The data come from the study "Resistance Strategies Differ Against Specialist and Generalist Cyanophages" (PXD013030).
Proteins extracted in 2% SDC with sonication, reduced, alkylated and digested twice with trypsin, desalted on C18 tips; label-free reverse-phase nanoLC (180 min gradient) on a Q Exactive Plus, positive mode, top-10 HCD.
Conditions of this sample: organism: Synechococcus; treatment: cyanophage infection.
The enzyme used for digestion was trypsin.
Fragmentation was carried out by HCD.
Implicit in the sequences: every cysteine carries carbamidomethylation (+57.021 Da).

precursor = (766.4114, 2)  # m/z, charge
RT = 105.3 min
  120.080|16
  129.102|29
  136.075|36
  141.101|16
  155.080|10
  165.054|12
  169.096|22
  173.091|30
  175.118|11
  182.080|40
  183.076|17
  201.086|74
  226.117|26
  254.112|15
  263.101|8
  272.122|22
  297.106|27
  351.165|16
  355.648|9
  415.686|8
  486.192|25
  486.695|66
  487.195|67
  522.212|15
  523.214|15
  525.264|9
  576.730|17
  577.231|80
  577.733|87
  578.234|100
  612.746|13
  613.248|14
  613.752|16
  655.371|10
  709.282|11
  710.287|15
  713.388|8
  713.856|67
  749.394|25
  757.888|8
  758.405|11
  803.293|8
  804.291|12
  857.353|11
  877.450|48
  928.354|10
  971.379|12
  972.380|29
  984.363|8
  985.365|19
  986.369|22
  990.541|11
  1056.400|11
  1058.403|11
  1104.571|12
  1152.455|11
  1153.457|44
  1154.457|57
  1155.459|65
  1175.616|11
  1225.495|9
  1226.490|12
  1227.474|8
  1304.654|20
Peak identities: 175.118 is y1, 749.394 is y6, 877.450 is y8, 990.541 is y9, 1104.571 is y10, 1175.616 is y11, 1304.654 is y12, 655.371 is b6, 525.264 is b5-NH3, 757.888 is precursor-NH3++, 136.075 is Y immonium
Likeliest peptide: KVEANIGAPQVSYR
Assignment confidence: probable, 90%
Elemental formula: C67H110N20O21 | Theoretical neutral mass: 1530.8154 Da | Matched intensity: 13% | Observed mass: 1530.808 Da | Specificity: one end was not made by the enzyme | Order taken from the database: K1-V2, G7-A8, P9-Y13